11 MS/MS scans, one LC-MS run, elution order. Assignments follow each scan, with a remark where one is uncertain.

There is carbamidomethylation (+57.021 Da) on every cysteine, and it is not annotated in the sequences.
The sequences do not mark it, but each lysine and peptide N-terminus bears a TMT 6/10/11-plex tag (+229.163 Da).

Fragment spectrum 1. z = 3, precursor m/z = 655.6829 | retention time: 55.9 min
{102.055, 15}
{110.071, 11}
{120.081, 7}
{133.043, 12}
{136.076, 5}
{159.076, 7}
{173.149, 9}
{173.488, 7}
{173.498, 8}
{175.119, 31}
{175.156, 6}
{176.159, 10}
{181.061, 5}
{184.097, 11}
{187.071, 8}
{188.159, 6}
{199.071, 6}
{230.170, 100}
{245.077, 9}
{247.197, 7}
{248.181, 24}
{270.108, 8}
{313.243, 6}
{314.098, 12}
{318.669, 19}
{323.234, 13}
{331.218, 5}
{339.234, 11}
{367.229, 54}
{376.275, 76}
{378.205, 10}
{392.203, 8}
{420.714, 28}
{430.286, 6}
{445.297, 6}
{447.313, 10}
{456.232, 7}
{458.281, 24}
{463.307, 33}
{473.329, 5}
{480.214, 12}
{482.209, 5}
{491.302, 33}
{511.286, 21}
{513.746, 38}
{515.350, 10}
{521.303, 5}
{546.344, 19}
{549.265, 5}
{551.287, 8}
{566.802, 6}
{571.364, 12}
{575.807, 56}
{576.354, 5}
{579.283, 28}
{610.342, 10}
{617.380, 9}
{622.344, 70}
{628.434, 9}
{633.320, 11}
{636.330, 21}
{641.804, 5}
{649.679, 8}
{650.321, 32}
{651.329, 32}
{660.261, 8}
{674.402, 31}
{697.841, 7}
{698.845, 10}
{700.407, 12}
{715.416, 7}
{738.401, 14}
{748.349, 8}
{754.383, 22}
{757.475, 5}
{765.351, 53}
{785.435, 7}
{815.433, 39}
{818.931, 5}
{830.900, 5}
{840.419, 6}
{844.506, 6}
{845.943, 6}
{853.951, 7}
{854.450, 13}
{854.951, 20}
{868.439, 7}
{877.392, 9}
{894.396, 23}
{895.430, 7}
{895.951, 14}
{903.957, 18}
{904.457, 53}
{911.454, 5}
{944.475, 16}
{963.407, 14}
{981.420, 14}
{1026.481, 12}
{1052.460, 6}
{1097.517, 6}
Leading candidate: unassigned
Seems to contain ions of: HPGDFGADAQGAM(+15.99)SK [z=3] - y(1) 376.275, y(2) 463.307, b(3) 521.303, y(3) 610.342, b(4) 636.330, y(5) 738.401, b(6) 840.419, b(7) 911.454, b(8) 1026.481, b(9) 1097.517

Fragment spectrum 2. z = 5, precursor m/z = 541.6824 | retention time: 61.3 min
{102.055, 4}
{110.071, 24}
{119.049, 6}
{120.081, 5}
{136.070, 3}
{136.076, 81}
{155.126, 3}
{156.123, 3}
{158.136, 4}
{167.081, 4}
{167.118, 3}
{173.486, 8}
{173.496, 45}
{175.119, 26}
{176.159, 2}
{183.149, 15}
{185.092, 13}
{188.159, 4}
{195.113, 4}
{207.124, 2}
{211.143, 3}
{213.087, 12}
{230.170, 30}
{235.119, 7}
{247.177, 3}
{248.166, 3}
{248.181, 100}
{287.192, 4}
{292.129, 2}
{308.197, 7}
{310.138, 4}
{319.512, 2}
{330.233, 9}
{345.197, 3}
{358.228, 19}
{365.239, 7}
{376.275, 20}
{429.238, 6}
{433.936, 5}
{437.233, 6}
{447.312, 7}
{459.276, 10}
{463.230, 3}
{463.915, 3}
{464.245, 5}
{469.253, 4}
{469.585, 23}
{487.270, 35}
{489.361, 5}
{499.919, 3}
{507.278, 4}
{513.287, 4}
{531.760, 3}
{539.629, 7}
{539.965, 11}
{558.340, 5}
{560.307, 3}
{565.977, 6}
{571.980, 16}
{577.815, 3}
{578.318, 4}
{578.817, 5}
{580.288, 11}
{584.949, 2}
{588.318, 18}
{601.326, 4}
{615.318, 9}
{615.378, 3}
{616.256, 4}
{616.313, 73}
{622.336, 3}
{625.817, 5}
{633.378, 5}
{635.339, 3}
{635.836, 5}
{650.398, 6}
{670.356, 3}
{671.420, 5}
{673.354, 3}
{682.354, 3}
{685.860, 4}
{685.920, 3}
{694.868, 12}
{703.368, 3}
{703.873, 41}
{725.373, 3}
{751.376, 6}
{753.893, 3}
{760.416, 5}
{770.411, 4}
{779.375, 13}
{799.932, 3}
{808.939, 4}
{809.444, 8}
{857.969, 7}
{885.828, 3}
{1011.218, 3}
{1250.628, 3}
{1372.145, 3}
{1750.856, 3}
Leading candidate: no confident match

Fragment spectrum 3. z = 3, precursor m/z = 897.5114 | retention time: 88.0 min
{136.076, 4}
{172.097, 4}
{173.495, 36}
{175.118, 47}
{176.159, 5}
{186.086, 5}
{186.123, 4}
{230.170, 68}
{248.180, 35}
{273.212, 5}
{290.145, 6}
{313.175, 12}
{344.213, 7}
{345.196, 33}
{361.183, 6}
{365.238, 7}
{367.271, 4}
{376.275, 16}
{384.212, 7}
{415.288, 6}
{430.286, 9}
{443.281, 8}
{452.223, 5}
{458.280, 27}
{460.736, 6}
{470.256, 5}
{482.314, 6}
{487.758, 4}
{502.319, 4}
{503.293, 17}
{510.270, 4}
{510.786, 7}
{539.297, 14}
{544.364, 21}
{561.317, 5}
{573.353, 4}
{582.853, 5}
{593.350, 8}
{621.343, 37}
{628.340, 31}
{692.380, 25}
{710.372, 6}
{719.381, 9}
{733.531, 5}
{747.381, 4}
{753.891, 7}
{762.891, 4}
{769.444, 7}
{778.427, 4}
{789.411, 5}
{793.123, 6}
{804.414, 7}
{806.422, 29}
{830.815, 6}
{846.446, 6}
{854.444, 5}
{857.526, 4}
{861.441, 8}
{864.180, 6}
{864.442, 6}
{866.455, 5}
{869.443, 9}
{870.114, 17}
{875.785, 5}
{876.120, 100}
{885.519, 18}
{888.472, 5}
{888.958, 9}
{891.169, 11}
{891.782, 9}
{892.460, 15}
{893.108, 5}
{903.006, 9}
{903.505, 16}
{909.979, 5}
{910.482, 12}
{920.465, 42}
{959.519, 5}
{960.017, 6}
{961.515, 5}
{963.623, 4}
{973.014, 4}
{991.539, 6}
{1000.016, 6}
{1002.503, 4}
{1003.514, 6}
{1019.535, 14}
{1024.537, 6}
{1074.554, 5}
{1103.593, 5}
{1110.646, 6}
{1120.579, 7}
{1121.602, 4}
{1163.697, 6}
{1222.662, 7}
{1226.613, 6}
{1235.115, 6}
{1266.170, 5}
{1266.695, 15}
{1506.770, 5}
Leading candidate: no peptide assigned

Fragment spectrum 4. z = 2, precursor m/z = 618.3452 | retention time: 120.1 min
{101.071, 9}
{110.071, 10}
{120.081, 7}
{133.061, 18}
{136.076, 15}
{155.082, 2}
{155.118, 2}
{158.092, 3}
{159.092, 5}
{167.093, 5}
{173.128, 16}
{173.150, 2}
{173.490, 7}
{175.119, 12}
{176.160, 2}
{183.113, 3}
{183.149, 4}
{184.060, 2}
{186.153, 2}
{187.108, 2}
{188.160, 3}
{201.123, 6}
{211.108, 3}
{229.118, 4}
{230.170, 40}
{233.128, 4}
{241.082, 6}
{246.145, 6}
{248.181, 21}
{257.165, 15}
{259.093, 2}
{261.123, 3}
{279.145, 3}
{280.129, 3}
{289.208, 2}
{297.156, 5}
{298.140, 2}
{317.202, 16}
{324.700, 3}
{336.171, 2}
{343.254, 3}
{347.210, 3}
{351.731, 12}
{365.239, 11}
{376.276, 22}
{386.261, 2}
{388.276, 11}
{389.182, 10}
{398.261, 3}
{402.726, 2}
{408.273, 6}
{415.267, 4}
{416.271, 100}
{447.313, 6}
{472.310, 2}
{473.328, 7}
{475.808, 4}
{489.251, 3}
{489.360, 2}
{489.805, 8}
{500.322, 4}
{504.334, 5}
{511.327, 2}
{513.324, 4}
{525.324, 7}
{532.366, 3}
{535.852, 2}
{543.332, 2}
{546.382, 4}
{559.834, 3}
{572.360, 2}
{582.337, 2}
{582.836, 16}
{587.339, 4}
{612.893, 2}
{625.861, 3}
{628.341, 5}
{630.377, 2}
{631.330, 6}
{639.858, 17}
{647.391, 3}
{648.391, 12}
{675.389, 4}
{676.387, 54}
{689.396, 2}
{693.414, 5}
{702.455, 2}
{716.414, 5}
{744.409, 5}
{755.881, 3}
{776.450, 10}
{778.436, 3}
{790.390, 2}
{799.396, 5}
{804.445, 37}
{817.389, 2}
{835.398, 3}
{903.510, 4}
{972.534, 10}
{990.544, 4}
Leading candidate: no reliable match

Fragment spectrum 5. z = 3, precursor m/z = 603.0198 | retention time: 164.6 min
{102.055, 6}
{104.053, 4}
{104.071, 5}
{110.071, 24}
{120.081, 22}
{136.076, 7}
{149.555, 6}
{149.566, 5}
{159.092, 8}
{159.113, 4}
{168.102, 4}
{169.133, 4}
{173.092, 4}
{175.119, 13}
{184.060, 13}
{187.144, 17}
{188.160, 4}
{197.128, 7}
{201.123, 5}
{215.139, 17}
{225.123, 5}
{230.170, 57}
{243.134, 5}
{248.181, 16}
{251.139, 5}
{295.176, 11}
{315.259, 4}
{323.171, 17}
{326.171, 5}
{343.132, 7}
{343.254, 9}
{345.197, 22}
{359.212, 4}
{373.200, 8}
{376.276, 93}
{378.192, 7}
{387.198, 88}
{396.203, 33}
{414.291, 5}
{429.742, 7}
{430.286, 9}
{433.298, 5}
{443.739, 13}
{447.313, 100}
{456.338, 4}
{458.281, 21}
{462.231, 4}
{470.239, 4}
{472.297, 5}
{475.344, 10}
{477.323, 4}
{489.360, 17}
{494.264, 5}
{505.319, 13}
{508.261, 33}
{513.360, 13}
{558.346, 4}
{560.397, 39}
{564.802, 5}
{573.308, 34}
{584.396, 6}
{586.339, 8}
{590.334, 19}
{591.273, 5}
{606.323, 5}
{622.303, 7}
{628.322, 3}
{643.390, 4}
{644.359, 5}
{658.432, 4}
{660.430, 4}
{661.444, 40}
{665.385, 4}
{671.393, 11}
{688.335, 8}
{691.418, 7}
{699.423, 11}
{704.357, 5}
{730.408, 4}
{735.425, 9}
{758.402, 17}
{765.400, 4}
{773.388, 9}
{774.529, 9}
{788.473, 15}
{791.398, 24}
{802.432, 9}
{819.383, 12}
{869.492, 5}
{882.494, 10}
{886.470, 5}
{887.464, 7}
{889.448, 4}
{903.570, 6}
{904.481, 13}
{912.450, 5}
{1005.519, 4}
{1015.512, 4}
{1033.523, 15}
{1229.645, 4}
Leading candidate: no reliable match
Seems to contain ions of: ILGADTSVDLEETGR [z=3] - y(1) 175.119, b(2) 456.338, y(4) 462.231, b(3) 513.360, b(4) 584.396, y(5) 591.273, b(5) 699.423, y(6) 704.357, y(7) 819.383

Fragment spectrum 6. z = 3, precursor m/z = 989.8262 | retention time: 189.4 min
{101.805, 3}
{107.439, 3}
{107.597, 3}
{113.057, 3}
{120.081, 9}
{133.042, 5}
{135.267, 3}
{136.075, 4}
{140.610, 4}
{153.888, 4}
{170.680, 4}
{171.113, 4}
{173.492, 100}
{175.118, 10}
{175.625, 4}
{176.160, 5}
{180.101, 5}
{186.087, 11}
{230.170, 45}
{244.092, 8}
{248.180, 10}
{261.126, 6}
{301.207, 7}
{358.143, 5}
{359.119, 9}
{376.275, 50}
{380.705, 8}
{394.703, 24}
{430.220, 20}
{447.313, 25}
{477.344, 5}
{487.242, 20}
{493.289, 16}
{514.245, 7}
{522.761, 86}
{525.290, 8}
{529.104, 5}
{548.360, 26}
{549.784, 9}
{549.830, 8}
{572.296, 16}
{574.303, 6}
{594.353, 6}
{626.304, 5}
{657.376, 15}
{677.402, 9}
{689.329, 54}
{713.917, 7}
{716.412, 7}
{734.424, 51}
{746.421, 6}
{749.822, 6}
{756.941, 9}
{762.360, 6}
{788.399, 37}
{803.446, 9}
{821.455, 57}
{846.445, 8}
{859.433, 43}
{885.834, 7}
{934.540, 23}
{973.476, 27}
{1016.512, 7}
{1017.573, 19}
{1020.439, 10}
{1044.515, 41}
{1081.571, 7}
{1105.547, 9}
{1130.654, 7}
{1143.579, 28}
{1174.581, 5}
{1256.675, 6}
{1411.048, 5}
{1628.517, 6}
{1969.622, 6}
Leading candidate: unknown
Seems to contain ions of: AEGSDVANAVLDGADCIM(+15.99)LSGETAK [z=3] - y(1) 376.275, y(2) 447.313, y(3) 548.360, b(4) 574.303, y(4) 677.402, b(5) 689.329, y(5) 734.424, b(6) 788.399, y(6) 821.455, b(7) 859.433, y(7) 934.540, b(8) 973.476, b(9) 1044.515, y(8) 1081.571, b(10) 1143.579, b(11) 1256.675

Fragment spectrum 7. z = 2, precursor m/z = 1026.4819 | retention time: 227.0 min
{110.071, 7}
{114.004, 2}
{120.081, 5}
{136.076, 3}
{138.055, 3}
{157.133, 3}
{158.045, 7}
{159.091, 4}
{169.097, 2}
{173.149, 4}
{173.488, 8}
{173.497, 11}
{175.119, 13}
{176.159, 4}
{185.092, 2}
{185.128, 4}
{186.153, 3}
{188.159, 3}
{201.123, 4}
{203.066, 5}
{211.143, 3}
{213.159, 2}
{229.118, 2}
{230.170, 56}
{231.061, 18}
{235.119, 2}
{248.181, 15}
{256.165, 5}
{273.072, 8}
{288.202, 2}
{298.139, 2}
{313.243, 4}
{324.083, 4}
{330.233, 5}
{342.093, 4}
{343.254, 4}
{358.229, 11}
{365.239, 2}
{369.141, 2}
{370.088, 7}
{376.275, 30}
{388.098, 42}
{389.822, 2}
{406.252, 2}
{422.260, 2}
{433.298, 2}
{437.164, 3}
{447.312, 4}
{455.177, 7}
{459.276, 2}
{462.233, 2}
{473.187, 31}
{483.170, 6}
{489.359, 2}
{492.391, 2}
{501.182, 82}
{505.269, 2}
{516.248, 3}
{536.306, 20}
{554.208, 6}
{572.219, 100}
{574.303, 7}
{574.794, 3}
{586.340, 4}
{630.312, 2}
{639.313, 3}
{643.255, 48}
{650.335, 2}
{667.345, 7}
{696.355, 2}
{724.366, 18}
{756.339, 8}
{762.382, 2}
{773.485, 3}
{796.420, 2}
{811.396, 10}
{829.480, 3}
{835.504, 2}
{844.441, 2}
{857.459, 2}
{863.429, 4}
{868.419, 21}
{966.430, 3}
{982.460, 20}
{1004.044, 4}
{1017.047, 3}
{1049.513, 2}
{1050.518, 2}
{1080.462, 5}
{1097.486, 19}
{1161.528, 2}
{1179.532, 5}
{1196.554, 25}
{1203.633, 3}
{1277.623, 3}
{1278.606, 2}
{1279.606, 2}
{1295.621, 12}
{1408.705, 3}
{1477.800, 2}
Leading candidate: no confident match
Seems to contain ions of: QTDSTTWVELATTVIR [z=2] - y(1) 175.119, y(2) 288.202, b(2) 459.276, b(3) 574.303, b(5) 762.382, y(7) 773.485, b(6) 863.429, b(7) 1049.513, b(9) 1277.623

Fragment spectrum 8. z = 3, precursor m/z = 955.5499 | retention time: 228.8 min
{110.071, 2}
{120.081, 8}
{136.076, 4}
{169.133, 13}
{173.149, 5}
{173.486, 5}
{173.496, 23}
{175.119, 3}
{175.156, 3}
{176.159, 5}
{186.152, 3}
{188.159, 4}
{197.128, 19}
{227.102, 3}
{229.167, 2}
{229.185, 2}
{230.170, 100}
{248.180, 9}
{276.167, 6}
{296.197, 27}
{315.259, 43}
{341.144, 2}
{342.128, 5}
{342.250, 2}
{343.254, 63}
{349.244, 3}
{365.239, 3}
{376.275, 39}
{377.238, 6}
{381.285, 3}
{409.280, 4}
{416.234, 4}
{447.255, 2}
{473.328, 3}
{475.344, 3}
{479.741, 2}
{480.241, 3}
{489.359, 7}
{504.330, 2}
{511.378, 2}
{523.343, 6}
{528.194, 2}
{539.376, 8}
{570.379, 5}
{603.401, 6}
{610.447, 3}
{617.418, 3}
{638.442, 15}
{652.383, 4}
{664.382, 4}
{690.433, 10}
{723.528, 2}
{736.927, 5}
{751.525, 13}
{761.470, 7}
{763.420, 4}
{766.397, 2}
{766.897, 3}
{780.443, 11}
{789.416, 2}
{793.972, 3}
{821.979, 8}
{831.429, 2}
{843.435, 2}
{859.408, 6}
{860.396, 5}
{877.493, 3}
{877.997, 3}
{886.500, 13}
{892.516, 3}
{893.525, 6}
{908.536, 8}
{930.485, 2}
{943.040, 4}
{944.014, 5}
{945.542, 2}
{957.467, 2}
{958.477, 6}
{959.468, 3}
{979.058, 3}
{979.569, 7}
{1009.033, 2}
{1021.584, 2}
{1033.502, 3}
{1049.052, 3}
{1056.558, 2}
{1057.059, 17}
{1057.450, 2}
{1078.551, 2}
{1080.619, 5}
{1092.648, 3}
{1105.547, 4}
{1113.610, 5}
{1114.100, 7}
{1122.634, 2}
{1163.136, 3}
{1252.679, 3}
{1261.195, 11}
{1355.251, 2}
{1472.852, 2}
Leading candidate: no reliable match
Seems to contain ions of: ADGANSNVFSM(+15.99)FEQTQIQEFK [z=3] - y(1) 376.275, b(2) 416.234, y(2) 523.343, y(3) 652.383, y(4) 780.443, b(7) 859.408, y(5) 893.525, b(8) 958.477, y(6) 1021.584, b(9) 1105.547, y(7) 1122.634

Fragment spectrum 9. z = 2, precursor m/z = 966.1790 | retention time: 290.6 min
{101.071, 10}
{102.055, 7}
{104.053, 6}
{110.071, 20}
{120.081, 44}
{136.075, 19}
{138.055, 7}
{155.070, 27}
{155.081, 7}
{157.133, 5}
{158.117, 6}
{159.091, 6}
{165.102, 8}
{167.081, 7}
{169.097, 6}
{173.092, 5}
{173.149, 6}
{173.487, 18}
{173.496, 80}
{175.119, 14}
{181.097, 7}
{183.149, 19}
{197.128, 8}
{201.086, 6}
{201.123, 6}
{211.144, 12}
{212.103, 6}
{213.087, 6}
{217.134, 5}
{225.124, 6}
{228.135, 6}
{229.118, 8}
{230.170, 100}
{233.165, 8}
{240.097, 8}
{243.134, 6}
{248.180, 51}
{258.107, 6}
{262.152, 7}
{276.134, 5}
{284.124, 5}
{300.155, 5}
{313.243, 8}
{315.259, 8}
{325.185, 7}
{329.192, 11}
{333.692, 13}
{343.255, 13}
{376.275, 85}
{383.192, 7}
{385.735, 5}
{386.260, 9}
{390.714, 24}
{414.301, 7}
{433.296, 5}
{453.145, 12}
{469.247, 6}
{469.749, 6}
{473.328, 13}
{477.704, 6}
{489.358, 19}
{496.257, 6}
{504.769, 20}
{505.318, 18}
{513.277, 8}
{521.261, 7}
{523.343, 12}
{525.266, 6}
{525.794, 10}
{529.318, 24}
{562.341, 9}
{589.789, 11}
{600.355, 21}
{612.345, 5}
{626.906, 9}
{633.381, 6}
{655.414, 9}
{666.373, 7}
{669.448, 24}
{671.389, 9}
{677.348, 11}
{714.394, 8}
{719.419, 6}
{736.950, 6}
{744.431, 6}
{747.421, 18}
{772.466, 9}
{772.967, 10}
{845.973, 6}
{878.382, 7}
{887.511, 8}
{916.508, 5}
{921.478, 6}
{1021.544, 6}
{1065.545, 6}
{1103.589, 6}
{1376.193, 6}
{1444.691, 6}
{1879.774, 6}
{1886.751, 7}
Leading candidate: unidentified

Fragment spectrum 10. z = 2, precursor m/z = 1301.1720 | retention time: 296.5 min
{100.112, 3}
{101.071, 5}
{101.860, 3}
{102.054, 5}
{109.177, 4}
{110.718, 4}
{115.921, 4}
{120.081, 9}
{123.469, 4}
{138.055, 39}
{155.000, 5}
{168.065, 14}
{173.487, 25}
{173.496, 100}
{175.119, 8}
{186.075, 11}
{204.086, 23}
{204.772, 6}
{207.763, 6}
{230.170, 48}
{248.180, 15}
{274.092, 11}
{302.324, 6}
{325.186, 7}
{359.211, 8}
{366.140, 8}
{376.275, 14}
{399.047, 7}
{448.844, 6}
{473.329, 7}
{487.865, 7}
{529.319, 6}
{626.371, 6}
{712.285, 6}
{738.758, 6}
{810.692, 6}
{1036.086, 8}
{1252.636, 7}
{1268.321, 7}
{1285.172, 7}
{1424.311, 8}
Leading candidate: no peptide assigned

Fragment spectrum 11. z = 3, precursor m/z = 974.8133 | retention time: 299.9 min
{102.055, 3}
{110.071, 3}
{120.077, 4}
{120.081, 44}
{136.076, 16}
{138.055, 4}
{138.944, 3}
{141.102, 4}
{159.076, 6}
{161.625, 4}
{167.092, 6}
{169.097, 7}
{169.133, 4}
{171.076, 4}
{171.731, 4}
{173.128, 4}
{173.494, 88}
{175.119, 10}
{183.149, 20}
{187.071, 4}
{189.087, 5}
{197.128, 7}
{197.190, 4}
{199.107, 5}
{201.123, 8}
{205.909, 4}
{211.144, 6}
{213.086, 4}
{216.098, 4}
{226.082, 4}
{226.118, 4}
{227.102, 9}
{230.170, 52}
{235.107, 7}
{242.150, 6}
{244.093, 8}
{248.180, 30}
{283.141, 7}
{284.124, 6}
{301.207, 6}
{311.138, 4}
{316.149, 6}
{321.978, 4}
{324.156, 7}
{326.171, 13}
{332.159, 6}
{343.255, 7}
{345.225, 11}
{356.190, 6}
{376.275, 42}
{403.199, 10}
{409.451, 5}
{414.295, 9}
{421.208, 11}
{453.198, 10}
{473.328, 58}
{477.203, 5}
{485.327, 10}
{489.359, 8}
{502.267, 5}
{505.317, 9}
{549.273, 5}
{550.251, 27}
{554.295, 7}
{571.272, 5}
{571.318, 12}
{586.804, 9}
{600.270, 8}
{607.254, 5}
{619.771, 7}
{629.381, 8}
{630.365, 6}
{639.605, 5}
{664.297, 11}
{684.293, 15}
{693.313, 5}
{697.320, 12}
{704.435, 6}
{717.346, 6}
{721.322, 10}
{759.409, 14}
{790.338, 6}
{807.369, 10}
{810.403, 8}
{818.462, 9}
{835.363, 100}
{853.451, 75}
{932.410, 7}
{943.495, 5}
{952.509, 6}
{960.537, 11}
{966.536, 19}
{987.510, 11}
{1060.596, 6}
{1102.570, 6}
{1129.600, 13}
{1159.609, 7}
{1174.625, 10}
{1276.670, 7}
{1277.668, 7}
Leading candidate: unknown

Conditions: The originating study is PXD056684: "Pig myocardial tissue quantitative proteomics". The analysed material came from Sus scrofa domesticus. Experimental condition: strain: Large White; material: myocardial tissue. The enzyme used for digestion was trypsin. How were the spectra acquired? On Orbitrap Fusion, using HCD.